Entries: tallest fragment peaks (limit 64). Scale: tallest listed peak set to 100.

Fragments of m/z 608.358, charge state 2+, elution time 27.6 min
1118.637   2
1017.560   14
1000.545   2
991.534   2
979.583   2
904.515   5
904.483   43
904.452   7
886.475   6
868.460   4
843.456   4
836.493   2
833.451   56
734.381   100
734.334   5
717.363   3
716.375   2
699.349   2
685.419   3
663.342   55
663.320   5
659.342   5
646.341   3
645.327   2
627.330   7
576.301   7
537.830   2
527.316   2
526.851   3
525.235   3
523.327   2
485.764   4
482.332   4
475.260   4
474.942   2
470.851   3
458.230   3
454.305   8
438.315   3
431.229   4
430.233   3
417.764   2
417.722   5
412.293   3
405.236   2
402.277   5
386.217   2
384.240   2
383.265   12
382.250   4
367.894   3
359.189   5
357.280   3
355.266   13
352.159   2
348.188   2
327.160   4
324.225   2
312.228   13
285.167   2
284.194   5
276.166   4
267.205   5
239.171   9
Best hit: VVIAVASTAQTR
Posterior probability: 99%
PTMs: none
Formula: C52H94N16O17
Cleavages seen: 8 of 11
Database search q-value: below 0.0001
From protein: Polyisoprenylphosphate hexose-1-phosphotransferase hfsE (hfsE, A0A0H3CAU6)
Order taken from the database: A9-Q10, T11-R12
Matched peaks:
1118.637   2 = n/a
1017.560   14 = y10
1000.545   2 = y10-17
991.534   2 = n/a
979.583   2 = n/a
904.515   5 = n/a
904.483   43 = y9
904.452   7 = n/a
886.475   6 = y9-18
868.460   4 = n/a
843.456   4 = n/a
836.493   2 = n/a
833.451   56 = y8
734.381   100 = y7
734.334   5 = n/a
717.363   3 = y7-17
716.375   2 = y7-18
699.349   2 = n/a
685.419   3 = n/a
663.342   55 = y6
663.320   5 = n/a
659.342   5 = n/a
646.341   3 = n/a
645.327   2 = y6-18
627.330   7 = n/a
576.301   7 = y5
537.830   2 = n/a
527.316   2 = n/a
526.851   3 = n/a
525.235   3 = n/a
523.327   2 = n/a
485.764   4 = n/a
482.332   4 = b5
475.260   4 = y4
474.942   2 = n/a
470.851   3 = n/a
458.230   3 = y4-17
454.305   8 = n/a
438.315   3 = n/a
431.229   4 = n/a
430.233   3 = n/a
417.764   2 = n/a
417.722   5 = n/a
412.293   3 = n/a
405.236   2 = n/a
402.277   5 = n/a
386.217   2 = y3-18
384.240   2 = n/a
383.265   12 = b4
382.250   4 = n/a
367.894   3 = n/a
359.189   5 = internal-VAST
357.280   3 = n/a
355.266   13 = n/a
352.159   2 = n/a
348.188   2 = n/a
327.160   4 = n/a
324.225   2 = n/a
312.228   13 = b3
285.167   2 = n/a
284.194   5 = internal-VIA
276.166   4 = y2
267.205   5 = n/a
239.171   9 = n/a

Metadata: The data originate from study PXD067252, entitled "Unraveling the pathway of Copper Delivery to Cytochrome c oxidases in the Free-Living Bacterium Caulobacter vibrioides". This sample is of Caulobacter vibrioides NA1000 origin. Proteins were subjected to digestion with trypsin. The experiment used timsTOF Pro as its mass spectrometer.